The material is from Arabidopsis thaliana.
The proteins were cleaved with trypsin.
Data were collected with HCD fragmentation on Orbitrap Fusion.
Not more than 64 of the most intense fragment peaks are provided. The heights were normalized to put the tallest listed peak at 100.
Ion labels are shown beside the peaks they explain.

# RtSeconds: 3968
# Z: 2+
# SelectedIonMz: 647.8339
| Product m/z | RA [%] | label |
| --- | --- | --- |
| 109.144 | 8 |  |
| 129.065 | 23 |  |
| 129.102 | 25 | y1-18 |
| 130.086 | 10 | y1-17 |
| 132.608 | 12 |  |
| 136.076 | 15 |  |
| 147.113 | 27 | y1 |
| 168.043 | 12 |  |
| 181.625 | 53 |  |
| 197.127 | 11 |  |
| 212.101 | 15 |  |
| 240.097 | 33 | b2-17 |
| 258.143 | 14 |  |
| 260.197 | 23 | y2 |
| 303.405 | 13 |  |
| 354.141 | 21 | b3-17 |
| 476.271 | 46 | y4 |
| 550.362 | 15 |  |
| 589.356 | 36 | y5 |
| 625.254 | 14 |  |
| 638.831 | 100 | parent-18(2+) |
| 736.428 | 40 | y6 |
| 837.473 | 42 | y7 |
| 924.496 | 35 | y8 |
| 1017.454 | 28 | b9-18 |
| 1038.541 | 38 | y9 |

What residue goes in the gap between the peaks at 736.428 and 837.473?
A difference of 101.045 is observed; it matches threonine (T), residue mass 101.048.

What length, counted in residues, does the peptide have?
Residue count: 11.

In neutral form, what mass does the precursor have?
Result 1293.653 Da; calc: (m/z − 1.00728) × 2.

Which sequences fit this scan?
QQNSTFLSELK
How sure: 0.99
Competing matches: nothing close

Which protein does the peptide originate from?
Transcription regulator (NOT1, F4HVV6), residues 2238 to 2248 (other genes whose proteins hold it: 5).

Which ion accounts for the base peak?
m/z 638.831 is labelled parent-18(2+), which refers to the whole peptide after loss of water.